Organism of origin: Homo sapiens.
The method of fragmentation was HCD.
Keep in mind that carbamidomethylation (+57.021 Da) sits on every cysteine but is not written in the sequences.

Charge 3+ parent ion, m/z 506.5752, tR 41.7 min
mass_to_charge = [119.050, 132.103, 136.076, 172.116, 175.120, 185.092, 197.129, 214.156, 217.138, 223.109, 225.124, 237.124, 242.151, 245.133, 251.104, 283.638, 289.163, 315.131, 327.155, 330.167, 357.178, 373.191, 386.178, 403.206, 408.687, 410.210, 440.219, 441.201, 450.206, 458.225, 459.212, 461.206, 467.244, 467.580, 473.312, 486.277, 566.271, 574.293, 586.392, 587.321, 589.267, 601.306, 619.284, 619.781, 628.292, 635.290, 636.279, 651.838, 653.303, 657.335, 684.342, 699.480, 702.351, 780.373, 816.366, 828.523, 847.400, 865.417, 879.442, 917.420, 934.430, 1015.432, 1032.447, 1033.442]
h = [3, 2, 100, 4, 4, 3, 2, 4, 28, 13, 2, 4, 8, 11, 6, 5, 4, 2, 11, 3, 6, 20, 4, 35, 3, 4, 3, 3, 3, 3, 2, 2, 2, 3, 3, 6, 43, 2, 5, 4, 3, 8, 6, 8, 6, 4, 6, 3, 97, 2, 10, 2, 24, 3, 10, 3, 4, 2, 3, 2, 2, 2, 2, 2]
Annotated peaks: {"175.120": "y1", "289.163": "y2", "403.206": "y3", "566.271": "y4", "283.638": "y4^2", "653.303": "y5", "327.155": "y5^2", "816.366": "y6", "408.687": "y6^2", "917.420": "y7", "459.212": "y7^2", "1032.447": "y8", "245.133": "b2", "373.191": "b3", "486.277": "b4", "601.306": "b5", "702.351": "b6", "865.417": "b7", "386.178": "y3-NH3", "635.290": "y5-H2O", "636.279": "y5-NH3", "450.206": "y7-H2O^2", "628.292": "y10-H2O^2", "684.342": "b6-H2O", "847.400": "b7-H2O", "934.430": "b8-H2O", "217.138": "a2", "214.156": "internal IQ-CO", "223.109": "internal YS-CO", "242.151": "internal IQ", "251.104": "internal YS", "330.167": "internal IDT", "357.178": "internal QID", "458.225": "internal QIDT", "136.076": "imm Y", "1033.442": "y8 13C"}
Possible sequences:
1. MIQIDTYSYNNR, probability 0.99
Elemental formula: C65H100N18O22S; Monoisotopic mass: 1516.6980 Da; Backbone bonds with an ion: 10 of 11; Protein: Grainyhead-like protein 2 homolog (GRHL2, Q6ISB3); Order taken from the database: M1-I2